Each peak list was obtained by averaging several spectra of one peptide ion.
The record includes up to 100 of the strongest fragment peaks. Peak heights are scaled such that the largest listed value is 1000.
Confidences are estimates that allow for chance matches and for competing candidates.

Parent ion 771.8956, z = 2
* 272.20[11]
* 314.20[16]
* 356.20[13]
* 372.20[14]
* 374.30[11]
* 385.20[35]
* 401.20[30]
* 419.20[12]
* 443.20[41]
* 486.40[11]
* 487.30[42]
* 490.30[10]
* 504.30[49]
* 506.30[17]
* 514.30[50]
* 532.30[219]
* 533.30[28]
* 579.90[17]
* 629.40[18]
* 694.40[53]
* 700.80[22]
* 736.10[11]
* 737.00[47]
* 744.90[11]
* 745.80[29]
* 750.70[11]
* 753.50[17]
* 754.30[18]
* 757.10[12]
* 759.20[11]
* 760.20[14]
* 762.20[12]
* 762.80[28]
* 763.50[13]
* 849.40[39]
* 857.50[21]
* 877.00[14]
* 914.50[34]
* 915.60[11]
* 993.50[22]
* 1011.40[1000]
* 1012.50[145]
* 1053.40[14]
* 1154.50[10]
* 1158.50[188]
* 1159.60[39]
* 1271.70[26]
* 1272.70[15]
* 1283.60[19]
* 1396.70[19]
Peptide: AAELFPGYGFTELK (prob. 0.99)
Modifications: none | Monoisotopic mass: 1541.7766 Da | Explained intensity: 81% | Source protein: Uncharacterized methyltransferase C25B8.09 (SPAC25B8.09, Q9UTA9) | Location: 165-178 | Organism: Schizosaccharomyces pombe
Fragment matches: 385.20 is b4+; 490.30 is y4+; 504.30 is a5+; 514.30 is b5-H2O+; 532.30 is b5+; 533.30 is b5+ isotope; 694.40 is y6+; 700.80 is y12++; 762.80 is prec-H2O++; 849.40 is b8+; 857.50 is y7+; 914.50 is y8+; 915.60 is y8+ isotope; 993.50 is y9-H2O+; 1011.40 is y9+; 1012.50 is y9+ isotope; 1158.50 is y10+; 1159.60 is y10+ isotope; 1271.70 is y11+; 1272.70 is y11+ isotope; 1283.60 is b12+; 1396.70 is b13+

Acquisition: The sample comes from Schizosaccharomyces pombe. Ions fragmented via CID. The fragment scans are low resolution (about ±0.5 m/z).